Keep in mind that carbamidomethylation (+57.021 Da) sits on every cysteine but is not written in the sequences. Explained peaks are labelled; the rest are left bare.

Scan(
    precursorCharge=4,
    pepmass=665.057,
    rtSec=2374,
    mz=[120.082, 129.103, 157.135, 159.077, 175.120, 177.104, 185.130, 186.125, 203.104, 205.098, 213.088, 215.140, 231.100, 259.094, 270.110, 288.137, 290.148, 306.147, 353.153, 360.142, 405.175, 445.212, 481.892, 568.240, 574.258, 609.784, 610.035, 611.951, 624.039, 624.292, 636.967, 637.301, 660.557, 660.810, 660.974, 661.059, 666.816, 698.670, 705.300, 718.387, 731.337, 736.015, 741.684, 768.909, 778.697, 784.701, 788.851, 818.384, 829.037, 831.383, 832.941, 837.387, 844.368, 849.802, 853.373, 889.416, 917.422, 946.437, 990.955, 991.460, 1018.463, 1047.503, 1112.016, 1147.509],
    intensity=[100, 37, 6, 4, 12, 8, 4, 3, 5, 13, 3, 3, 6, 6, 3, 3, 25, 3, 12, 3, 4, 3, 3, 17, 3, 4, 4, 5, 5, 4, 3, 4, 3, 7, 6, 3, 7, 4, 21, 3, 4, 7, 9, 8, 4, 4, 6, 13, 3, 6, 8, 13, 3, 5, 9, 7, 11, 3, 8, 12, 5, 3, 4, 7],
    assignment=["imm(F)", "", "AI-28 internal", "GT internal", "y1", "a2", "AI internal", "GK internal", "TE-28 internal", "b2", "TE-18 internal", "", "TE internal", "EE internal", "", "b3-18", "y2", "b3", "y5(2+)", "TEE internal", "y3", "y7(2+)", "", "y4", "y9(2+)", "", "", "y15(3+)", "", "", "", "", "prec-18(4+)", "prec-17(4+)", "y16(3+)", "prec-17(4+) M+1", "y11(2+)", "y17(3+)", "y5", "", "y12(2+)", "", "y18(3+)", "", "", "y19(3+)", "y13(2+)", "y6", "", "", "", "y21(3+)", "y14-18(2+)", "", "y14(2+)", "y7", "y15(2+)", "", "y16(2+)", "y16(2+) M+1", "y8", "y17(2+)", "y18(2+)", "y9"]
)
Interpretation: FGTEELFKEDEGKEEAIHYDDR
Certainty: firm
Modifications: none
Share of listed intensity explained: 78%
Protein match: Chromodomain-helicase-DNA-binding protein Mi-2 homolog isoform X1 (LOC113504594, A0A7E5WPT3)
Position in protein: 1226-1247
Taxon: Trichoplusia ni
Observed mass: 2656.199 Da

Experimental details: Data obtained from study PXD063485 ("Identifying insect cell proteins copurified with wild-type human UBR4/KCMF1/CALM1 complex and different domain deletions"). Sample source (organism): Trichoplusia ni. The sample: strain: High Five cells; material: purified recombinant human UBR4/KCMF1/CALM1 complex with copurified insect proteins; extract: HisTrap affinity and size-exclusion purification. Digestion: trypsin. Tandem mass spectra were obtained on Orbitrap Exploris 480 by means of HCD fragmentation.